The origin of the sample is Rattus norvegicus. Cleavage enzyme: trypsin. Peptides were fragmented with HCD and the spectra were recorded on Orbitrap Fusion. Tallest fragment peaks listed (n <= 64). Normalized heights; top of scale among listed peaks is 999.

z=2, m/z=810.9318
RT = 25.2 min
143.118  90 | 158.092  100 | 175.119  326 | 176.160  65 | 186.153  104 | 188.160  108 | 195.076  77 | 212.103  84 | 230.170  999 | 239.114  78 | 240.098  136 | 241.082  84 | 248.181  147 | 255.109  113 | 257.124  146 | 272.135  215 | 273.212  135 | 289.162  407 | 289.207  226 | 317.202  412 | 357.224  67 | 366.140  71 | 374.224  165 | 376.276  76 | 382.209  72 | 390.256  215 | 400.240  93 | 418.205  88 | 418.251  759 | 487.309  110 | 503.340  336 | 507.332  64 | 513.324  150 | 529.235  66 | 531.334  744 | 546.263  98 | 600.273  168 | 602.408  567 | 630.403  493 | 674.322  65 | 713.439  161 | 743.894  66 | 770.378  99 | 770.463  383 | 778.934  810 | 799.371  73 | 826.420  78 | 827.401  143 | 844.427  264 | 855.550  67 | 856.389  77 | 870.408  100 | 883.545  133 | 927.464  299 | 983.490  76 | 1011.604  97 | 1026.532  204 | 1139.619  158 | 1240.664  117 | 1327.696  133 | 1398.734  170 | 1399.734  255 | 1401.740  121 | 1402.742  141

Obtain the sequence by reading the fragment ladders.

Neutral mass 1619.849 Da (precursor m/z 810.9318, 2+).

y-ion ladder, read starting at the C-terminus, from H2O plus a proton (19.018):
y1 175.119: +156.101 = R
y2 289.162: +114.043 = N
y3 418.205: +129.043 = E
y4 546.263: +128.058 = Q
y5 674.322: +128.059 = Q
y7 844.427: +170.105 = a gap that could be A + V, or G + L/I
Last y ion to whole peptide (MH+): 776.43 = residues left unassigned

Reading from the N-terminal end, the b series starts at a proton (1.007):
b1 317.202: +316.195 = S with the terminal +229.16
b2 418.251: +101.049 = T
b3 531.334: +113.083 = L/I
b4 630.403: +99.069 = V

From b 630.403, y 844.427 and the neutral mass: 147.03 = M(+15.99)

From these steps alone: (tmt)-STLVM(ox)[170.105 Da]QQENR. Leu and Ile weigh the same, so both are written L.

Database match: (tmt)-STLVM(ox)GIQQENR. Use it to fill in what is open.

GI weighs 170.106, for the gap of 170.105.
The whole peptide comes to 1619.850 Da, against 1619.849 measured.

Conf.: 99%
Peaks accounted for: 158.092 (y1-NH3); 175.119 (y1); 230.170 (intact tag); 257.124 (int(QQ)); 272.135 (y2-NH3); 289.162 (y2); 289.207 (a1); 317.202 (b1); 390.256 (a2); 400.240 (b2-H2O); 418.205 (y3); 418.251 (b2); 503.340 (a3); 513.324 (b3-H2O); 529.235 (y4-NH3); 531.334 (b3); 546.263 (y4); 602.408 (a4); 630.403 (b4); 674.322 (y5); 713.439 (b5-CH4SO); 770.378 (y6-NH3); 770.463 (b6-CH4SO); 778.934 (parent-CH4SO 2+); 826.420 (y7-H2O); 827.401 (y7-NH3); 844.427 (y7); 883.545 (b7-CH4SO); 927.464 (y8-CH4SO); 1011.604 (b8-CH4SO); 1026.532 (y9-CH4SO); 1139.619 (y10-CH4SO); 1240.664 (y11-CH4SO)